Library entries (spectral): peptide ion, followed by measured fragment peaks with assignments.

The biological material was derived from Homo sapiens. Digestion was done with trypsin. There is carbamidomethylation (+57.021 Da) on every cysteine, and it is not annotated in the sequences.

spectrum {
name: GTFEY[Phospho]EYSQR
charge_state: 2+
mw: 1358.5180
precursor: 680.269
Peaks
249.119 179 | 359.192 92 | 390.206 55 y3 | 407.185 80 | 433.234 138 |
448.130 72 | 463.177 125 y6^2+ | 501.198 84 | 522.836 72 | 528.130 198 |
528.205 111 | 536.250 114 y4-NH3 | 539.238 192 | 542.997 72 | 553.274 106 y4 |
553.295 99 | 559.257 170 | 569.761 152 | 586.303 157 | 601.233 1000 y8^2+ |
601.367 53 | 620.182 173 | 621.771 72 | 631.705 81 | 640.738 232 |
640.763 117 | 643.274 187 | 648.177 105 | 652.752 96 | 656.261 151 |
660.207 134 b5-H2O | 671.257 431 parent-H2O^2+ | 678.226 87 b5 | 682.317 588 y5 | 682.330 142 |
694.806 124 | 700.245 112 | 726.381 53 | 728.272 108 | 730.237 142 |
789.261 66 b6-H2O | 807.265 87 b6 | 837.303 101 | 879.378 88 | 920.432 75 |
925.335 214 | 925.352 314 y6 | 925.450 154 | 970.307 62 b7 | 1029.358 104 a8 |
1036.380 57 y7-H2O | 1039.373 124 | 1054.388 92 y7 | 1054.439 117 | 1054.817 81 |
1055.375 58 | 1055.407 72 | 1055.417 62 | 1057.371 89 b8 | 1100.269 150 |
1117.583 62 | 1124.743 167 | 1188.035 157 | 1201.440 61 y8
}
Confidence: confident

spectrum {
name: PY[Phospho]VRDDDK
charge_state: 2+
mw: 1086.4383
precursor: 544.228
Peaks
216.044 106 imm Y(ph) | 341.090 107 b2 | 400.789 91 | 413.660 114 b6^2+ | 438.697 81 |
454.729 148 | 460.207 73 | 471.168 230 b7^2+ | 471.180 101 | 480.170 163 |
480.177 288 | 480.184 345 | 486.232 94 int VRDD | 491.699 100 | 495.232 176 parent-H3PO4^2+ |
495.695 215 y7^2+ | 495.742 89 | 496.250 102 | 504.245 197 | 515.206 143 |
520.216 91 | 535.220 449 parent-H2O^2+ | 535.230 116 | 535.711 257 parent-NH3^2+ | 535.735 118 |
536.215 345 parent-NH3^2+ M+1 | 546.776 72 | 550.225 85 | 596.268 92 b4 | 601.248 81 |
639.346 125 | 648.286 148 y5 | 669.223 84 | 711.280 141 | 711.290 239 b5 |
713.264 143 | 729.317 117 | 729.357 88 y6-H2O | 730.262 144 | 746.387 72 |
747.358 138 | 747.366 221 y6 | 749.368 81 | 754.327 124 | 763.379 111 |
795.320 81 | 796.373 75 | 826.312 1000 b6 | 827.302 89 | 827.333 70 |
827.342 113 | 862.290 123 | 869.347 79 | 892.412 298 | 941.337 309 b7 |
942.465 115 | 943.332 72 | 958.362 69 | 959.341 192 | 972.370 89 y7-H2O |
974.390 110 | 990.377 154 | 990.395 168 y7 | 992.397 69
}
Confidence: confident